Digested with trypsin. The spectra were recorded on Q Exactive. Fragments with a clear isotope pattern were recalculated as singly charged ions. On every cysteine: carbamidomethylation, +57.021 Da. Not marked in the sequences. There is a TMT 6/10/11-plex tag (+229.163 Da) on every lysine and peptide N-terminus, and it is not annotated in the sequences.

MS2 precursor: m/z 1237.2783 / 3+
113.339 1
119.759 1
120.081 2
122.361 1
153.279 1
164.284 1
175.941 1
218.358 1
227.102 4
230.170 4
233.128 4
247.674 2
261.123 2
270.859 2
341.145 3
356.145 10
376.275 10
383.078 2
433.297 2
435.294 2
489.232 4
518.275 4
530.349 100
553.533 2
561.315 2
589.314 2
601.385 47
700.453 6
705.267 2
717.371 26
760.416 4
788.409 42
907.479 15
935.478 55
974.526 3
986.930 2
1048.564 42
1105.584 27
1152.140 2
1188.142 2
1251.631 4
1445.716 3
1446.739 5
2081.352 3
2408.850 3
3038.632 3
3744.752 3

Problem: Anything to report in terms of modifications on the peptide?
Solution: Modifications to report: none.

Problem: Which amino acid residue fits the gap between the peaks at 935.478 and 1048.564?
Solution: The residue mass of leucine or isoleucine (L/I) is 113.084, which matches the gap of 113.086.

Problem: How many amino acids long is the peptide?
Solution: Peptide length = 30 residues.

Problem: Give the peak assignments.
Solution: 376.275: y1 +K | 433.297: y2 +G | 530.349: y3 +P | 601.385: y4 +A | 700.453: y5 +V | 974.526: y7 +NC | 1251.631: y9 +NY | 518.275: b3 +NSS | 589.314: b4 +A | 717.371: b5 +Q | 788.409: b6 +A | 935.478: b7 +F | 1048.564: b8 +L | 1105.584: b9 +G | 1445.716: b12 +PEN | 561.315: a4 | 760.416: a6 | 907.479: a7 | 227.102: int. PE | 233.128: int. PY-CO | 261.123: int. PY | 341.145: int. PEN | 356.145: int. PEE | 489.232: int. PYLD | 120.081: F immonium | 230.170: intact tag

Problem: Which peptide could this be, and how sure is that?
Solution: NSSAQAFLGPENPEEPYLDGINYNCVAPGK
Certainty: firm
Next best: none found